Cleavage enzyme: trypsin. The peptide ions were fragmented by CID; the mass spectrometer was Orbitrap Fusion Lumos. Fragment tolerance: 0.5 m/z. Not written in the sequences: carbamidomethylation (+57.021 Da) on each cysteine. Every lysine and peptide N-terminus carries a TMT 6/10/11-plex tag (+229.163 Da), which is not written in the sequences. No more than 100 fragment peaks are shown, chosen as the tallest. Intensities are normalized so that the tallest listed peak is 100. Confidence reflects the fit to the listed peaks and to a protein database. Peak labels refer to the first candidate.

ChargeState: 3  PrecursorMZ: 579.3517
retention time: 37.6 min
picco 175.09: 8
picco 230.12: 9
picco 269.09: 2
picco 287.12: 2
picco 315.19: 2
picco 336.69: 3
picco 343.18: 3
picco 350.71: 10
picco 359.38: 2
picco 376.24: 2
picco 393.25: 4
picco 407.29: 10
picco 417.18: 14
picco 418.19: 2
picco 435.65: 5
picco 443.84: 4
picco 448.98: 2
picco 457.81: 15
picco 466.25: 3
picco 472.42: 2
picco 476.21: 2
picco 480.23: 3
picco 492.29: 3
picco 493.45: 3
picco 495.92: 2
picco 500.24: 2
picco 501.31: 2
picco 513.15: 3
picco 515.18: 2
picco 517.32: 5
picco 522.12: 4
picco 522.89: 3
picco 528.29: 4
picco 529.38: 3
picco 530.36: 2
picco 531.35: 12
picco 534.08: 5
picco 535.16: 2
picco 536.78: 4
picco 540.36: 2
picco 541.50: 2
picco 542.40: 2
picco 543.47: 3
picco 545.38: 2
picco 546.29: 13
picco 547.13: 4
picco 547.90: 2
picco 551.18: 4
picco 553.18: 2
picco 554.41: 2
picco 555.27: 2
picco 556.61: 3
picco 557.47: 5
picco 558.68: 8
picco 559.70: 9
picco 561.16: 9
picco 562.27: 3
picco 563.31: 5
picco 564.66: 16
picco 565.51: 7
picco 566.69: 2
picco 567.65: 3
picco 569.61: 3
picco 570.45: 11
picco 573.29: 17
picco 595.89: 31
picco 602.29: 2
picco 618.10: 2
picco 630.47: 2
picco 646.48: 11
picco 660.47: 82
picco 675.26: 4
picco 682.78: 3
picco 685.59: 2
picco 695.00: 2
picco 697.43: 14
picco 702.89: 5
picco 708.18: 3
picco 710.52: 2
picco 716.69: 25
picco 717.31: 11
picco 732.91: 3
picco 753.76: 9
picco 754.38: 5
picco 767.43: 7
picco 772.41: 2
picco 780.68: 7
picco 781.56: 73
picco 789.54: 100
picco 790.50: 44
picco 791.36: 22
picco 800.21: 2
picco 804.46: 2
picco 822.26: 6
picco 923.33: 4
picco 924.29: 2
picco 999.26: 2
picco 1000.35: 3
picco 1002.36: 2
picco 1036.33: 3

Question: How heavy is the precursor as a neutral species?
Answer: 1735.033 Da [(m/z − 1.00728) × 3].

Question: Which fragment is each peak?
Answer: 175.09: y1 | 315.19: a1 | 343.18: b1 | 350.71: b2^2 | 407.29: b3^2 | 417.18: y3 | 418.19: y3+i | 457.81: b4^2 | 528.29: y4-18 | 531.35: b5^2 | 546.29: y4 | 547.13: y4+i | 573.29: p-18^3 | 595.89: b6^2 | 660.47: b7^2 | 675.26: y5 | 697.43: y9^2 | 716.69: b8^2 | 781.56: b9^2 | 822.26: y6 | 923.33: y7 | 924.29: y7+i

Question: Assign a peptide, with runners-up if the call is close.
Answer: LKLTFEELER
Probability correct: 99%

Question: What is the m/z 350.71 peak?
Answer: That peak, m/z 350.71, is b2^2: the first 2 residues (LK), charge 2+.